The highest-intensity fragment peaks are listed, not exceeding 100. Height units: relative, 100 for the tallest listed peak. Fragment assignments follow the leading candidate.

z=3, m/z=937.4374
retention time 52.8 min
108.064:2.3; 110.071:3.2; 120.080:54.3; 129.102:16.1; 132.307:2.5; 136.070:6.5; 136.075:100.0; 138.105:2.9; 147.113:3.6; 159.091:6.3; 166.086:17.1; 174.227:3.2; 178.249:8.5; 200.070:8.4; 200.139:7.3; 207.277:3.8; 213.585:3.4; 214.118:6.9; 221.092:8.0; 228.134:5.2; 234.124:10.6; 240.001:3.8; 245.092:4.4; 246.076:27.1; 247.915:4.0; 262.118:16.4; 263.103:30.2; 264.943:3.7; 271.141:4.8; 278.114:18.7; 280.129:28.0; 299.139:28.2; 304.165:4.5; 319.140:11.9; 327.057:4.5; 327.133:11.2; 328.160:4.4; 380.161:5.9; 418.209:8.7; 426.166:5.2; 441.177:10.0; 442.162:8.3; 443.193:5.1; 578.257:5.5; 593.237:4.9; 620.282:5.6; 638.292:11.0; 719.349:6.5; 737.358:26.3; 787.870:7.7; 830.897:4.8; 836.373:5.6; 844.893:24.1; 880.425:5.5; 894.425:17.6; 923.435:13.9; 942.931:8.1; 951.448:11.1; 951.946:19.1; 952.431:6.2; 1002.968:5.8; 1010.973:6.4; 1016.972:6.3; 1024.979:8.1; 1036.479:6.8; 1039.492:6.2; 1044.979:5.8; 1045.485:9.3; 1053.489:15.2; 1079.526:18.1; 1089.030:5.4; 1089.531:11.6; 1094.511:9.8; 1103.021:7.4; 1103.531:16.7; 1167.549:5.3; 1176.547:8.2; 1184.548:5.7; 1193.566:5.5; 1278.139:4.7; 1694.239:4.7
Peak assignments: imm. H = 110.071, imm. F = 120.080, imm. Y = 136.075, imm. W = 159.091, y1 = 166.086, int NL-CO = 200.139, int VN = 214.118, int NL = 228.134, y2-H2O = 262.118, y2-NH3 = 263.103, int GVN = 271.141, int YN = 278.114, y2 = 280.129, int YY-CO = 299.139, int FGV = 304.165, int NFG = 319.140, int YY = 327.133, int NNV = 328.160, int VNFG = 418.209, y3-NH3 = 426.166, int YYN = 441.177, y3 = 443.193, b6-H2O = 620.282, b6 = 638.292, b7-H2O = 719.349, b7 = 737.358, b15^2 = 787.870, b16-NH3^2 = 836.373, b16^2 = 844.893, b17^2 = 894.425, b8 = 923.435, b18-NH3^2 = 942.931, b18^2 = 951.448, b18^2 isotope = 951.946, b19^2 = 1024.979, b20-NH3^2 = 1044.979, b20-NH3^2 isotope = 1045.485, b20^2 = 1053.489, b10 = 1079.526, b21-NH3^2 = 1094.511, b21^2 = 1103.021, b21^2 isotope = 1103.531, b11-NH3 = 1176.547, b22^2 = 1184.548, b11 = 1193.566
Best candidate: ADKDAHVWGVNLD[Dehydrated]GNNVNFGVYYNF
Match confidence: strong, 85%
Mods: dehydration on D13 | Elemental formula: C129H176N34O38 | Mass error: +0.7 ppm | Share of listed intensity explained: 74% | Cleavages seen: 15 of 24 | Measured neutral mass: 2809.290 Da

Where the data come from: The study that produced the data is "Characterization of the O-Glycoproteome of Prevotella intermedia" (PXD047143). Organism(s): Prevotella intermedia ATCC 25611 = DSM 20706. Protein cleavage by trypsin. Instrument for these spectra: Orbitrap Fusion Lumos.